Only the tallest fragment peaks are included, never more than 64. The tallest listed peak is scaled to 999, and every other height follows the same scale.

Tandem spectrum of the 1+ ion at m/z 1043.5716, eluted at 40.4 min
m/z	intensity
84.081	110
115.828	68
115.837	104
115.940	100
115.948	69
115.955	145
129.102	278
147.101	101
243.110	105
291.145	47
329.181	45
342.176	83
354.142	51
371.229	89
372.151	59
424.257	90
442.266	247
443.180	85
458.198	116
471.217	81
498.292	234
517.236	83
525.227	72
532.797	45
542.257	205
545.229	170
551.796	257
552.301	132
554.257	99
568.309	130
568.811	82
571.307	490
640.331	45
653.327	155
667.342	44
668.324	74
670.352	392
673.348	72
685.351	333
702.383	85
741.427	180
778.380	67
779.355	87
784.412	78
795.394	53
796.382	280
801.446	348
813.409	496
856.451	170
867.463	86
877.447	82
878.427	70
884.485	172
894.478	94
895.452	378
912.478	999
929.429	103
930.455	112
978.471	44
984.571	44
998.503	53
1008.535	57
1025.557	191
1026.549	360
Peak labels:
912.478	b8
813.409	b7
571.307	b5
895.452	b8-NH3
1026.549	prec-NH3
801.446	y7
685.351	b6
796.382	b7-NH3
442.266	b4
1025.557	prec-H2O
884.485	a8
84.081	imm. K-NH3
243.110	internal NQ
424.257	b4-H2O
371.229	b3
342.176	internal NQV
471.217	internal ENQV
784.412	y7-NH3
668.324	b6-NH3
673.348	y6
372.151	internal ENQ
795.394	b7-H2O
354.142	internal ENQ-H2O
329.181	internal EKA
667.342	b6-H2O
Top candidate: LEKAENQVL
Est. probability: 99%
Elemental formula: C45H78N12O16; Monoisotopic mass: 1042.5659 Da; Error: -1.5 ppm; Intensity explained: 54%; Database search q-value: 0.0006; Species: Homo sapiens

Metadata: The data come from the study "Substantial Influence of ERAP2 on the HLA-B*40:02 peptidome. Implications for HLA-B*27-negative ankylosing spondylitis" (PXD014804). The sample was prepared from Homo sapiens. Sample conditions: strain: HMy2.C1R transfected with HLA-B*40:02; material: B lymphoblastoid cells; extract: HLA class I-bound peptides (W6/32 immunoaffinity, acid elution). These are peptides measured without any protease digest. For these measurements the instrument was Q Exactive and fragmentation was done by HCD.